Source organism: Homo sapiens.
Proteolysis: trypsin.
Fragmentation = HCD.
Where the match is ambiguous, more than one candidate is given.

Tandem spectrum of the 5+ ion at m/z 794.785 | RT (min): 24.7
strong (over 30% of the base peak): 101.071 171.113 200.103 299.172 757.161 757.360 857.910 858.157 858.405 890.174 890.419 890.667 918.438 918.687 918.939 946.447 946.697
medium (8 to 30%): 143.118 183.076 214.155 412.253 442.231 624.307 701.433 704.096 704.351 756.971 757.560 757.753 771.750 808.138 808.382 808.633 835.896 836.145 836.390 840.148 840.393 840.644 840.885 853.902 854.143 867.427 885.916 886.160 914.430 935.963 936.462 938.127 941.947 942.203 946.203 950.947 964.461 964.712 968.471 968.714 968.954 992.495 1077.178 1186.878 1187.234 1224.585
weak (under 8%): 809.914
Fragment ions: {"101.071": "imm. Q", "143.118": "a2", "171.113": "b2", "299.172": "b3", "412.253": "b4", "624.307": "y17+++", "701.433": "y7", "809.914": "y15++", "867.427": "y16++", "935.963": "y17++", "936.462": "y17++ isotope", "938.127": "y25+++", "992.495": "y18++", "1077.178": "y28+++"}
Peptide matches:
#1 VAQLEAQC[Carbamidomethyl]QEPC[Carbamidomethyl]KDTVQIHDITGKDC[Carbamidomethyl]QDIANKGAK with an M+1 precursor (85%)
Modified residues: carbamidomethylation on C8, carbamidomethylation on C12 and carbamidomethylation on C26 | Chemical formula: C163H270N50O59S3 | Theoretical neutral mass: 3967.8826 Da | Matched intensity: 18% | Protein: Fibrinogen gamma chain (FGG, P02679) | Position in protein: 154-188 | Observed mass: 3968.889 Da (M+1 peak) | Order taken from the database: V1-A2, E5-Q7, C8-E10, P11-Q17, I21-D28, I29-K35